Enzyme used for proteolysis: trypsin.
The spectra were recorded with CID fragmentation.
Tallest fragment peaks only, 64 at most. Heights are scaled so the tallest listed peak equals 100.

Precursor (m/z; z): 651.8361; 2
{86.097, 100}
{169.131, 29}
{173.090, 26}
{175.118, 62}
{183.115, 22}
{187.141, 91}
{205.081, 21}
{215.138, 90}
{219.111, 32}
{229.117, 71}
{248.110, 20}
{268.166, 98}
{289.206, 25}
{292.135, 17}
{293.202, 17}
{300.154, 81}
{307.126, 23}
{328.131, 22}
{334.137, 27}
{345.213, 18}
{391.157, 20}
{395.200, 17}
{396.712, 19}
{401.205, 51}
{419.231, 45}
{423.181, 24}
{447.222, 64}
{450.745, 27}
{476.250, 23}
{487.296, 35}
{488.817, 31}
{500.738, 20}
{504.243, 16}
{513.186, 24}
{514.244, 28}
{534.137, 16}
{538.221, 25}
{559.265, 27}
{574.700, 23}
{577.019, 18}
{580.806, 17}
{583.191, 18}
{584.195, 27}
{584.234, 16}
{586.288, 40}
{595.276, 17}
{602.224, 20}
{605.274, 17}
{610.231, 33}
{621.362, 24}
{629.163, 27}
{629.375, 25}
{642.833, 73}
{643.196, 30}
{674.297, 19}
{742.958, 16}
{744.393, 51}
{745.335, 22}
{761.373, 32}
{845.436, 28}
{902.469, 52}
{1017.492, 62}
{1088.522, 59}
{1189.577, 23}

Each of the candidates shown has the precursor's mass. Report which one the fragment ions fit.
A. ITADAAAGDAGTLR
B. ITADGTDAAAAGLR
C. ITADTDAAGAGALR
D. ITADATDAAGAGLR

B, peptide ITADGTDAAAAGLR. Number of matched b and y ions: 7 for A, 14 for B, 8 for C and 7 for D.

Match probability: 99%
Peak labels:
86.097: Imm-L/I
173.090: int. TA
175.118: y1
187.141: a2
215.138: b2
268.166: b3-H2O
401.205: b4
487.296: y5
500.738: y11-NH3(2+)
559.265: b6
586.288: y13-H2O(2+)
629.375: y7
642.833: prec-H2O(2+)
674.297: b7
744.393: y8
745.335: b8
845.436: y9
902.469: y10
1017.492: y11
1088.522: y12
1189.577: y13